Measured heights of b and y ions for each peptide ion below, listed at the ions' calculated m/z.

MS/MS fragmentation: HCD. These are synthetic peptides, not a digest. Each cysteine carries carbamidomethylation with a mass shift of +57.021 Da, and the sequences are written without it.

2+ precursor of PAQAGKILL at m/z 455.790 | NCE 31
132.102(670) y1+;
169.097(1000) b2+;
245.186(430) y2+;
297.156(780) b3+;
333.700(410) b7++;
368.193(460) b4+;
553.309(530) b6+;
614.424(270) y6+;
666.393(530) b7+;
813.519(470) y8+

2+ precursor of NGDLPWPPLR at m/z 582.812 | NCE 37
172.072(470) b2+;
175.119(90) y1+;
287.099(550) b3+;
383.224(40) y6++;
385.256(80) y3+;
400.183(20) b4+;
482.309(760) y4+;
668.388(140) y5+;
765.441(1000) y6+;
878.525(90) y7+;
993.552(30) y8+;
1050.573(10) y9+

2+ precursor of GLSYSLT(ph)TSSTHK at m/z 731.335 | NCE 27
147.113(140) y1+;
171.113(270) b2+;
258.145(480) b3+;
284.172(120) y2+;
385.219(80) y3+;
472.251(270) y4+;
508.240(160) b5+;
521.234(220) y9++;
559.283(380) y5+;
602.766(540) y10++;
646.282(1000) y11++;
660.331(520) y6+;
841.345(290) y7+;
954.429(300) y8+;
1041.461(820) y9+;
1204.525(180) y10+;
1291.557(300) y11+

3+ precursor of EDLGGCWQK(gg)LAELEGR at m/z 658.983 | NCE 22
175.119(30) y1+;
232.140(110) y2+;
245.077(200) b2+;
302.158(20) y5++;
337.677(70) y6++;
358.161(80) b3+;
361.183(200) y3+;
394.219(40) y7++;
415.182(30) b4+;
472.204(30) b5+;
474.267(330) y4+;
515.288(300) y8++;
579.317(110) y9++;
594.759(150) b9++;
603.310(740) y5+;
632.234(30) b6+;
651.301(170) b10++;
672.357(160) y10++;
674.347(1000) y6+;
686.819(100) b11++;
751.341(80) b12++;
752.372(100) y11++;
780.883(250) y12++;
787.431(370) y7+;
809.394(760) y13++;
865.936(390) y14++;
923.449(60) y15++;
946.372(100) b8+;
1029.569(40) y8+;
1188.510(40) b9+

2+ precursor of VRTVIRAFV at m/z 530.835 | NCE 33
118.086(20) y1+;
256.177(40) b2+;
265.155(40) y2+;
363.243(90) b6++;
398.761(30) b7++;
456.293(30) b4+;
472.295(60) b8++;
481.301(1000) y8++;
492.293(20) y4+;
569.377(30) b5+;
605.377(40) y5+;
704.445(40) y6+;
805.493(170) y7+

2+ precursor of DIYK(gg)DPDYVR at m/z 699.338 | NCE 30
175.119(80) y1+;
229.118(160) b2+;
274.187(40) y2+;
392.182(40) b3+;
437.251(150) y3+;
503.751(100) y7++;
552.278(10) y4+;
585.283(540) y8++;
634.320(40) b4+;
641.825(30) y9++;
649.330(1000) y5+;
749.346(50) b5+;
764.357(610) y6+;
1006.495(370) y7+;
1169.559(250) y8+

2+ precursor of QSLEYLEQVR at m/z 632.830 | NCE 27
175.119(160) y1+;
216.098(230) b2+;
274.187(120) y2+;
322.690(10) y5++;
329.182(140) b3+;
402.246(270) y3+;
404.222(40) y6++;
458.225(80) b4+;
468.743(20) y7++;
525.285(20) y8++;
531.289(680) y4+;
621.288(20) b5+;
644.373(870) y5+;
807.436(1000) y6+;
936.479(520) y7+;
1049.563(350) y8+;
1136.595(120) y9+

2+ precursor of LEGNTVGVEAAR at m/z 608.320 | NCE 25
175.119(30) y1+;
243.134(450) b2+;
246.156(30) y2+;
300.155(70) b3+;
317.193(60) y3+;
414.198(90) b4+;
446.236(170) y4+;
487.257(40) y10++;
515.246(80) b5+;
545.304(70) y5+;
551.778(50) y11++;
602.326(1000) y6+;
614.314(90) b6+;
701.394(350) y7+;
802.442(170) y8+;
899.447(10) b9+;
916.485(60) y9+;
973.506(500) y10+;
1102.549(40) y11+

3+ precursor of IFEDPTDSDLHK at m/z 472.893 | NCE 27
147.113(100) y1+;
261.160(220) b2+;
284.172(90) y2+;
300.161(40) y5++;
357.674(20) y6++;
390.202(20) b3+;
397.256(80) y3+;
408.198(20) y7++;
456.725(1000) y8++;
505.229(190) b4+;
512.283(50) y4+;
514.238(280) y9++;
578.759(170) y10++;
599.315(180) y5+;
602.282(40) b5+;
635.783(10) b11++;
652.294(330) y11++;
714.342(290) y6+;
815.389(140) y7+;
912.442(450) y8+;
1027.469(220) y9+;
1156.512(20) y10+

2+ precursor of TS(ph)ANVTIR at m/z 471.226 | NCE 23
175.119(150) y1+;
269.053(210) b2+;
288.203(130) y2+;
301.685(20) y5++;
337.203(20) y6++;
340.090(40) b3+;
389.251(1000) y3+;
454.133(60) b4+;
488.319(400) y4+;
553.202(50) b5+;
602.362(610) y5+;
673.399(390) y6+;
840.398(80) y7+